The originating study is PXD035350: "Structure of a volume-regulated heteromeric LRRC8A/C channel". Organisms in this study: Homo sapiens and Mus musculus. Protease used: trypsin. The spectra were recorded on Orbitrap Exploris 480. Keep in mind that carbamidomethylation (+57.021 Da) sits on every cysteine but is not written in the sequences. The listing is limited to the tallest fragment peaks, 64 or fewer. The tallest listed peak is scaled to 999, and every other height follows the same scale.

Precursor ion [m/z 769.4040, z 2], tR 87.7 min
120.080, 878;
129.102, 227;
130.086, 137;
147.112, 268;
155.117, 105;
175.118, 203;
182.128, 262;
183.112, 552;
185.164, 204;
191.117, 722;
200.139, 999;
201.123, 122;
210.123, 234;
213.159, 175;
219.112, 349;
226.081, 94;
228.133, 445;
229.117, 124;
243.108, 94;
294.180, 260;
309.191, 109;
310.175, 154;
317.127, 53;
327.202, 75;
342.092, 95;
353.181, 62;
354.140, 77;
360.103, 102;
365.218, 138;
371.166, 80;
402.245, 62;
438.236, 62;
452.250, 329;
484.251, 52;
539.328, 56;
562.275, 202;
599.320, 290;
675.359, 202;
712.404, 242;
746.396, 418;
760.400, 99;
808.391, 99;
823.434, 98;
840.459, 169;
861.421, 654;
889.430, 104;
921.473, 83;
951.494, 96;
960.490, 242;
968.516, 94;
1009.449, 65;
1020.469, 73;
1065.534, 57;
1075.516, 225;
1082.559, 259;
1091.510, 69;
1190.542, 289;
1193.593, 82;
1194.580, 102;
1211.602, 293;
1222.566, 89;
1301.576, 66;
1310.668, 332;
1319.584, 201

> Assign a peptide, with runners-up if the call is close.
QVVENQQLFSAFK
P(correct): 0.99

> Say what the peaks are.
F immonium 120.080; y1-H2O 129.102; y1-NH3 130.086; y1 147.112; int. AF-CO 191.117; a2 200.139; int. VE-CO 201.123; b2-H2O 210.123; int. AF 219.112; b2 228.133; int. VE 229.117; int. NQ 243.108; y2 294.180; b3-H2O 309.191; b3-NH3 310.175; b3 327.202; y3 365.218; int. NQQ 371.166; b4-H2O 438.236; y4 452.250; int. NQQL 484.251; y5 599.320; y6 712.404; p-H2O(2+) 760.400; b7-H2O 808.391; y7-NH3 823.434; y7 840.459; b8-H2O 921.473; y8-NH3 951.494; y8 968.516; y9-NH3 1065.534; y9 1082.559; y10-H2O 1193.593; y10-NH3 1194.580; y10 1211.602; y11 1310.668

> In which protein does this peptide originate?
Microtubule cross-linking factor 1 (MTCL1, Q9Y4B5, Homo sapiens), residues 1131 to 1143.

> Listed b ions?
b2 and b3.

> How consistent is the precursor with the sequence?
The theoretical m/z is 769.4041, which gives an error of -0.1 ppm.

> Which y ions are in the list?
y1, y2, y3, y4, y5, y6, y7, y8, y9, y10 and y11.